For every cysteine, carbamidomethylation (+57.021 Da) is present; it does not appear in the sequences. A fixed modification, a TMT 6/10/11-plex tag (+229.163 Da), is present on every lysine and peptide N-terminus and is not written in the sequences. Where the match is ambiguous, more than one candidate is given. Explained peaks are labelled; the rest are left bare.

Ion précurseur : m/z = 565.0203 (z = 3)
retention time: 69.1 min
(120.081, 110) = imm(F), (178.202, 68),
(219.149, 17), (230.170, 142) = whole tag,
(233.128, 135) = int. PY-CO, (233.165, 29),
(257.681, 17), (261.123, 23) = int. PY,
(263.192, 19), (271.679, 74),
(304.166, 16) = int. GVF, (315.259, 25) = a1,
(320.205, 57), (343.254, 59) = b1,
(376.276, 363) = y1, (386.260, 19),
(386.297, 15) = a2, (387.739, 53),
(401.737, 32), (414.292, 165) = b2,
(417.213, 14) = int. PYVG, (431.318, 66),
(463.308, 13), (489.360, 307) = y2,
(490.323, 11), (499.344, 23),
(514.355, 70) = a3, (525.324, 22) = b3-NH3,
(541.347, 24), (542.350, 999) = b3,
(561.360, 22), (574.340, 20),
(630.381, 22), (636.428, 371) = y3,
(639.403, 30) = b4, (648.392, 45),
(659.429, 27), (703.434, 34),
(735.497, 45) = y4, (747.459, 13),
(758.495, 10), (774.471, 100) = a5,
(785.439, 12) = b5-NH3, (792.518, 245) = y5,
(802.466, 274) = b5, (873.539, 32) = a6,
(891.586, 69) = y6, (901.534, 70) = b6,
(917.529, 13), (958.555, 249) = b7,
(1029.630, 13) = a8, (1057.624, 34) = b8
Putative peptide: LAQPYVGVFLK
Confidence: confident
Modified residues: only the fixed ones
Elemental formula: C77[13C]8H135N15[15N]2O18
Intensity explained: 85%
Bonds covered: 10 of 10
From protein: Lon protease homolog, mitochondrial (Lonp1, Q8CGK3)

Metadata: Source species: Mus musculus. Sample conditions: run type: fraction series; material: liver; genotype: Hlcs floxed; time: 24 h fasted; tmt mix: eGFP-injected control and iCre-injected Hlcs liver knockout; fraction: 24. Digestion was done with trypsin. Acquired on Orbitrap Fusion Lumos with HCD.